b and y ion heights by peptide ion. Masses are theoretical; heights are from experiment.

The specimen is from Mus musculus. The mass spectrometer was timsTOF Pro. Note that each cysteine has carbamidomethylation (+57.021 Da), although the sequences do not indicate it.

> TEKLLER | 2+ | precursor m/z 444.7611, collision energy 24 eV
304.162	59	y2
359.193	23	b3
417.246	94	y3
472.277	27	b4
530.330	60	y4
585.361	18	b5
658.425	100	y5
714.403	36	b6
787.467	31	y6

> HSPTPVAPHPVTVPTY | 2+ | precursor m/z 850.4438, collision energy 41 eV
380.182	86	y3
423.199	54	b4
479.250	63	y4
619.320	69	b6
690.357	73	b7
776.419	100	y7
924.469	84	b9
1010.531	31	y9
1081.568	44	y10

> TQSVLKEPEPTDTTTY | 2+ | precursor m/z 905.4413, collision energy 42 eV
317.146	63	b3
384.177	8	y3
416.214	68	b4
485.224	60	y4
529.298	86	b5
600.251	53	y5
657.393	78	b6
701.299	19	y6
786.436	47	b7
798.352	41	y7
927.394	100	y8
1012.531	60	b9
1024.447	50	y9

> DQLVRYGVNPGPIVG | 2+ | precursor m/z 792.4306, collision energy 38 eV
357.177	63	b3
385.245	40	y4
539.319	100	y6
612.346	43	b5
653.362	57	y7
931.500	39	b8
1045.542	70	b9

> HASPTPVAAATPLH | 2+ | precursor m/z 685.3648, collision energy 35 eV
296.135	100	b3
366.214	86	y3
393.188	68	b4
467.261	56	y4
494.236	59	b5
538.298	33	y5
609.336	60	y6
680.373	64	y7
690.357	66	b7
761.394	34	b8
779.441	21	y8
832.431	70	b9
876.494	9	y9
903.468	62	b10
977.541	38	y10
1004.516	56	b11
1074.594	49	y11
1101.569	12	b12

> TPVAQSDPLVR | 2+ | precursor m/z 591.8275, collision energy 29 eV
298.176	42	b3
369.213	30	b4
484.324	63	y4
497.272	56	b5
584.304	70	b6
599.351	40	y5
686.383	100	y6
699.331	8	b7
814.442	52	y7
885.479	68	y8
984.547	56	y9
1081.600	22	y10

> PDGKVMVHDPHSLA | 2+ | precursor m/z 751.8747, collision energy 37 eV
398.203	40	b4
427.230	39	y4
497.272	50	b5
524.283	53	y5
628.312	36	b6
639.310	16	y6
727.381	14	b7
776.369	62	y7
864.440	55	b8
875.437	30	y8
979.467	100	b9
1006.477	30	y9

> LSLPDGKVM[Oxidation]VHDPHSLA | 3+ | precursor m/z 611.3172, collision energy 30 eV
405.740	96	b8(2+)
427.230	73	y4
479.257	45	b9(2+)
524.283	44	y5
526.287	38	b5
561.274	61	y10(2+)
639.310	44	y6
653.832	45	y12(2+)
654.834	57	b12(2+)
711.346	81	y13(2+)
759.872	100	y14(2+)
776.369	29	y7
810.472	58	b8
815.406	65	b15(2+)
816.414	46	y15(2+)
859.930	62	y16(2+)